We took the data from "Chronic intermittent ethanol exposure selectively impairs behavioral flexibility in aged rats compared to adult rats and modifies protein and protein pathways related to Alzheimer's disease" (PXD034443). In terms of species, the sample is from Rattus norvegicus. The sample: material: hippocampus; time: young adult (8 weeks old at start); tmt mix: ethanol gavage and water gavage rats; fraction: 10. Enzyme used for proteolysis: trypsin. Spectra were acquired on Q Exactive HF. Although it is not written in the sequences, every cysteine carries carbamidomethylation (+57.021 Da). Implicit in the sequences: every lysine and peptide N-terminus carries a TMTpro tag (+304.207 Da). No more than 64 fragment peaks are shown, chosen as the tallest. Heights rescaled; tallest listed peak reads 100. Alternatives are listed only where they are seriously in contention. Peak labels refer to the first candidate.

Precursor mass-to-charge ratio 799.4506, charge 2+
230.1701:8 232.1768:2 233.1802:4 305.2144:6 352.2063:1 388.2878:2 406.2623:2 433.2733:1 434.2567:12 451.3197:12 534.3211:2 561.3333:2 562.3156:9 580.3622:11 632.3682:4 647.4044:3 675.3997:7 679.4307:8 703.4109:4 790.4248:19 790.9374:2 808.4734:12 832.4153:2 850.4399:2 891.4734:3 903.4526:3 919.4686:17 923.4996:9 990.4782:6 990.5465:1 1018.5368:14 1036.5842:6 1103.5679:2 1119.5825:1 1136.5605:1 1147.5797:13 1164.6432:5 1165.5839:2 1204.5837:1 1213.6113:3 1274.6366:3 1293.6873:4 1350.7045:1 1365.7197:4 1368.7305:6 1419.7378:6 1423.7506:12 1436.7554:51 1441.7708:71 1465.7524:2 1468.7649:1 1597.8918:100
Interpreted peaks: {"parent": 1597.8918, "b4": 790.4248, "b5": 919.4686, "b6": 1018.5368, "b7": 1147.5797, "b1": 434.2567, "y1": 451.3197, "y4": 808.4734, "y2": 580.3622, "b2": 562.3156, "y5": 923.4996, "y3": 679.4307, "b3": 675.3997, "y6": 1036.5842, "cleaved tag": 305.2144, "y7": 1164.6432, "a3": 647.4044, "a5": 891.4734, "a1": 406.2623, "parent-NH3^2": 790.9374, "a2": 534.3211, "a6": 990.5465, "a7": 1119.5825}
ID: EQLDEVEK
Reliability: high, 99%
Modifications: only the fixed ones | Molecular formula: C57[13C]14H118N12[15N]4O24 | Monoisotopic mass: 1596.8856 Da | Precursor error: +0.7 ppm | Explained intensity: 57% | Backbone bonds with an ion: 7 of 7 | Taxon: Rattus norvegicus | Neutral mass: 1596.887 Da
Further peaks fit a co-eluting peptide: QQAAM[+15.9949]GSQGNLSAEVEQATR (3+), giving b2 561.3333, b3 632.3682, y7 832.4153, b5 850.4399, y8 903.4526, y9 990.4782, y10 1103.5679, y12 1274.6366